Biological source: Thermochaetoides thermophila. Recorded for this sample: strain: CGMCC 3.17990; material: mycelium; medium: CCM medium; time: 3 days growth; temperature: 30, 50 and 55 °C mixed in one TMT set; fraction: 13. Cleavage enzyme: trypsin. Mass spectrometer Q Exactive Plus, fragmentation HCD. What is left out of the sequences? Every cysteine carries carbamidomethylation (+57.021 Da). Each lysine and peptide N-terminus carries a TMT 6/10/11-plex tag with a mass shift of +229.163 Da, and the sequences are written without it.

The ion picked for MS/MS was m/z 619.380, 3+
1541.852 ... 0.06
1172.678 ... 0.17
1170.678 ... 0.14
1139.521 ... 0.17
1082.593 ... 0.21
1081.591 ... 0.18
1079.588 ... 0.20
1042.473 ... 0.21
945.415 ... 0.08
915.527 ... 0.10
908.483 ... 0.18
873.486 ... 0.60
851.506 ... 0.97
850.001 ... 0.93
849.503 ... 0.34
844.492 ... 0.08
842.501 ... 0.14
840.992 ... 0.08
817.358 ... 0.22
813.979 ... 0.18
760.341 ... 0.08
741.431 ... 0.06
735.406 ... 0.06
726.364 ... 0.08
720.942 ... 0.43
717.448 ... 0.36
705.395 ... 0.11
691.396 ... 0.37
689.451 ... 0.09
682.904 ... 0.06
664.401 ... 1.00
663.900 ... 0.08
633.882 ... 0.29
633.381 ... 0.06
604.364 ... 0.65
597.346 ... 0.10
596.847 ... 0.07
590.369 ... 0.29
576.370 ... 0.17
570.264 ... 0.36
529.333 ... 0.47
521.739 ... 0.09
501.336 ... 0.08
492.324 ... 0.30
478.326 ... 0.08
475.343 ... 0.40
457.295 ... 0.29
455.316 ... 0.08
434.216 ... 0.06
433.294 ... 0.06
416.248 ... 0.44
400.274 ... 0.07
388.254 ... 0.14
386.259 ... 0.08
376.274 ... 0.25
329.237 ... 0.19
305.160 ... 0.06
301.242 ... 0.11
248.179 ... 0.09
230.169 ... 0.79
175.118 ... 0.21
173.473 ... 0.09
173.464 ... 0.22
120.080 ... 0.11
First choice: WLPKPADDVK
Confidence in the match: 99%
Backbone bonds with an ion: 7 of 9
Protein match: NADH-cytochrome b5 reductase (CTHT_0022690, G0S4G1)
Protein positions: 263-272
Observed mass: 1855.118 Da
Assignments: {"y8++": 664.401, "tag ion": 230.169, "y6+": 873.486, "b2+": 529.333, "b1+": 416.248, "y9++": 720.942, "y2+": 475.343, "b8++": 691.396, "b4++": 492.324, "b7++": 633.882, "y3+": 590.369, "y1+": 376.274, "b6++": 576.370, "a1+": 388.254, "y4+": 705.395, "a2+": 501.336}